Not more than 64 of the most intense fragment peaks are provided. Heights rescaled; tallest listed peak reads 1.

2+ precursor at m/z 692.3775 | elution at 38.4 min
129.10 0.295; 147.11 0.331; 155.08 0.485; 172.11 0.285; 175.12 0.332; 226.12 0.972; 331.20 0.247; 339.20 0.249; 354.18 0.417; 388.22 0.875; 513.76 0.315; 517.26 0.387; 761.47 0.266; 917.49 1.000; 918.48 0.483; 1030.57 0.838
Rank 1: AGPGALSVTIEGPSK, very high, 99%
PTMs: none
Formula: C60H102N16O21
Calculated mass: 1382.7405 Da
Precursor mass error: -0.1 ppm
Explained intensity: 78%
Order not shown by the fragments: A1-P3, G4-A5, S7-I10, P13-S14
Fragment matches: 147.11 -> y1; 331.20 -> y3; 388.22 -> y4; 517.26 -> y5; 917.49 -> y9; 1030.57 -> y10; 226.12 -> b3; 354.18 -> b5; 129.10 -> y1-H2O; 155.08 -> internal GP; 339.20 -> internal PGAL

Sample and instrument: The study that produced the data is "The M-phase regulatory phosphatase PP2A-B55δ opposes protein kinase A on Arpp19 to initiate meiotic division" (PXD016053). Sample source (organism): Xenopus laevis. Enzyme: trypsin. Acquired on Q Exactive Plus.